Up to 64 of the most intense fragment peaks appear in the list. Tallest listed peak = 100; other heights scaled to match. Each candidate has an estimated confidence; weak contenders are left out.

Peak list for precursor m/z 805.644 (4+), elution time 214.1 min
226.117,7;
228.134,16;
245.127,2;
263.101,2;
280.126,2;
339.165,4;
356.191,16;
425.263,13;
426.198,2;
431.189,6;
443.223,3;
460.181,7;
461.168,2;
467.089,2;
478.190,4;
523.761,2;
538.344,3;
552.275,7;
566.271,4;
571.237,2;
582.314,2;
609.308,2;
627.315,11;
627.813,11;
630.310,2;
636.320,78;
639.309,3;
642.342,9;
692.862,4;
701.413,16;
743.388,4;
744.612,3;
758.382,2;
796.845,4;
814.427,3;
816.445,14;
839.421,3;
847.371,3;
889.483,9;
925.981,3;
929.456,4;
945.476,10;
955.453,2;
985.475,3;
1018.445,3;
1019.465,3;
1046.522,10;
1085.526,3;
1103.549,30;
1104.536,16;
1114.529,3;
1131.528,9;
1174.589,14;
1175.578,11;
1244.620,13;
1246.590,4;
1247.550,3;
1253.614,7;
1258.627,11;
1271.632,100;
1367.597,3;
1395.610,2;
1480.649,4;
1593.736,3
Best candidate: NLQSFDPFADATKGDDLLPAGTEDYIHIR, probability 90%
Modifications: none | Formula: C143H215N37O48 | Theoretical neutral mass: 3218.5520 Da | Intensity explained: 68% | Bonds covered: 12 of 28 | Source protein: Eukaryotic translation initiation factor 1b (EIF1B, O60739) | Protein positions: 6-34 | Taxon: Homo sapiens | Neutral mass: 3218.547 Da
Peak labels:
- internal PAG, 226.117
- b2, 228.134
- internal PF, 245.127
- internal FD, 263.101
- b3-NH3, 339.165
- b3, 356.191
- y3, 425.263
- b4-NH3, 426.198
- internal DPFA, 431.189
- b4, 443.223
- internal QSFD, 478.190
- y8²⁺, 523.761
- y4, 538.344
- y9²⁺, 552.275
- internal PAGTED, 571.237
- y11-H2O²⁺, 627.315
- y11-NH3²⁺, 627.813
- y11²⁺, 636.320
- y12²⁺, 692.862
- y5, 701.413
- y7, 945.476
- y26³⁺, 955.453
- y8, 1046.522
- y9-H2O, 1085.526
- y9, 1103.549
- y10, 1174.589
- y11-H2O, 1253.614
- y11, 1271.632

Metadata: Taxonomy: Homo sapiens. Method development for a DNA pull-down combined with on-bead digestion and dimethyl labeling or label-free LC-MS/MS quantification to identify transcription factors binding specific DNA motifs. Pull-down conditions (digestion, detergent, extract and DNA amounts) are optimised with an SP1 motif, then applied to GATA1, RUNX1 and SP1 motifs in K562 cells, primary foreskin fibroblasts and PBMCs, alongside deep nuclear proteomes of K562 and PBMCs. Nuclear extracts incubated with immobilised DNA baits; on-bead digestion, direct dimethyl labeling (forward/reverse swap) or label-free; nuclear proteomes by FASP with SAX fractionation and UPS2 spike-in; Q Exactive LC-MS/MS. Recorded for this sample: strain: K562; treatment: none (nuclear proteome); extract: nuclear extract, FASP digest; method: label-free, UPS2 spike-in. Note that fragmentation was by HCD.